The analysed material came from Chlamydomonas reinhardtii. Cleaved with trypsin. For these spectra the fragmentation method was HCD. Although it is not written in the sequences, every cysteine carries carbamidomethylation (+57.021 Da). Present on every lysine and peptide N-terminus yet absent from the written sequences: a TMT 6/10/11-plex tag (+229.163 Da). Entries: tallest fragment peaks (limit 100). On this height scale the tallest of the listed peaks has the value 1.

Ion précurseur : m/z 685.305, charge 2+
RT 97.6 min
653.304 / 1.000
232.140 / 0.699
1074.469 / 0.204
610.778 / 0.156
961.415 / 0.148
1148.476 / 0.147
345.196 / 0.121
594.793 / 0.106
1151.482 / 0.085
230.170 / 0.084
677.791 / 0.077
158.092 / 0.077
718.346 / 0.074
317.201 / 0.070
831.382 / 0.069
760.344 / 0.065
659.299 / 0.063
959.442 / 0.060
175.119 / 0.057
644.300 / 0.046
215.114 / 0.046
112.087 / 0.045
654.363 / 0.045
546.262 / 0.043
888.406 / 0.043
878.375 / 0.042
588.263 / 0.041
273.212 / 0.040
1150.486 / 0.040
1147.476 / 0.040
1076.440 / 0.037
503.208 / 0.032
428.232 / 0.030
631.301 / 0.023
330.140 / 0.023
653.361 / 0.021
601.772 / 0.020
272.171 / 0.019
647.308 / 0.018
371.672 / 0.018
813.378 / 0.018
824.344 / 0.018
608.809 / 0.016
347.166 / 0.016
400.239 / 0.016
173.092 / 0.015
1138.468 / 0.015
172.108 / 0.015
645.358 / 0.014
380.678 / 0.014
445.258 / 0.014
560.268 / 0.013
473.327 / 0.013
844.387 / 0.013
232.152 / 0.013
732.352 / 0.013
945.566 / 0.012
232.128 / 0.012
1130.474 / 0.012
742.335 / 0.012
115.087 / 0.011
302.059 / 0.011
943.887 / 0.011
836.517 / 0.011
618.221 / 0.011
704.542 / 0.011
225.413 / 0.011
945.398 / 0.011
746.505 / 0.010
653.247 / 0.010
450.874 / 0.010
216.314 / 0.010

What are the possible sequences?
DM[Oxidation]CATAGADGR
How sure: 99%

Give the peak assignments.
112.09 = immonium R-NH3, 158.09 = y1-NH3, 175.12 = y1, 215.11 = y2-NH3, 230.17 = cleaved tag, 232.14 = y2, 317.20 = a1, 330.14 = y3-NH3, 345.20 = b1, 347.17 = y3, 428.23 = b2-CH4SO, 546.26 = y6, 588.26 = b3-CH4SO, 647.31 = y7, 653.30 = precursor-CH4SO++, 659.30 = b4-CH4SO, 718.35 = y8, 760.34 = b5-CH4SO, 824.34 = b5, 831.38 = b6-CH4SO, 878.38 = y9, 888.41 = b7-CH4SO, 959.44 = b8-CH4SO, 961.42 = y10-CH4SO, 1074.47 = b9-CH4SO, 1138.47 = b9